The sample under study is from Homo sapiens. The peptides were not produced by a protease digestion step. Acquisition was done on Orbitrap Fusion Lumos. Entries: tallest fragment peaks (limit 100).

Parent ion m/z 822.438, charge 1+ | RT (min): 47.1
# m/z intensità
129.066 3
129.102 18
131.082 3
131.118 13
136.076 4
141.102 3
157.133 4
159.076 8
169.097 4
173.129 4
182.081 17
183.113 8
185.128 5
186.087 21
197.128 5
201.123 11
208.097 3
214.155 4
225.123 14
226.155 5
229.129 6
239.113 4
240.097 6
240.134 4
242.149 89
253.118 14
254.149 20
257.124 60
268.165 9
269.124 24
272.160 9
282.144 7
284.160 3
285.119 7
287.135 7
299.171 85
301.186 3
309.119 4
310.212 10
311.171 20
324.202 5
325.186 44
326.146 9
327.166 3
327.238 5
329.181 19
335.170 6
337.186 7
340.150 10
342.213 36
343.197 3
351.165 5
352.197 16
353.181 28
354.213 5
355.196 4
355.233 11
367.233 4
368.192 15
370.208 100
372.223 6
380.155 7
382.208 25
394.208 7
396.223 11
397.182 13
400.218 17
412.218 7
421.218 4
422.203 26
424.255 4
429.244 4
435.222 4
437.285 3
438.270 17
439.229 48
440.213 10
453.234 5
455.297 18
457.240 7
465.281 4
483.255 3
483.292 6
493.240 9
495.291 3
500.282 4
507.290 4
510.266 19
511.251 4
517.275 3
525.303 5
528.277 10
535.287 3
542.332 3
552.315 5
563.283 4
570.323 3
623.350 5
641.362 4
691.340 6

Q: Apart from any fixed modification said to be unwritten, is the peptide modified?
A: No, nothing to report.

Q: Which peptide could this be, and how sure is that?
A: {"IQGALSAY": "99%"}

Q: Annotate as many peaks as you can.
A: immonium Y = 136.076, y1 = 182.081, a2 = 214.155, b2 = 242.149, y2 = 253.118, int(ALS-H2O) = 254.149, int(QGA) = 257.124, int(ALS) = 272.160, b3 = 299.171, int(GALS) = 329.181, y3 = 340.150, a4 = 342.213, int(ALSA) = 343.197, b4-H2O = 352.197, b4-NH3 = 353.181, b4 = 370.208, y4-H2O = 435.222, y4 = 453.234, a5 = 455.297, b5-H2O = 465.281, b5 = 483.292, a6 = 542.332, b6-H2O = 552.315, y6-H2O = 563.283, b6 = 570.323, b7-H2O = 623.350, b7 = 641.362, y7-H2O = 691.340

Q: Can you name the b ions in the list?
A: b2, b3, b4, b5, b6 and b7.

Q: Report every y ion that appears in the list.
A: y1, y2, y3 and y4.

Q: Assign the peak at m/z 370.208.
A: The ion observed at m/z 370.208 is b4. It represents the first 4 residues (IQGA), charge 1+.

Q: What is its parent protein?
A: RNA polymerase-associated protein CTR9 homolog (CTR9, Q6PD62), residues 427 to 434.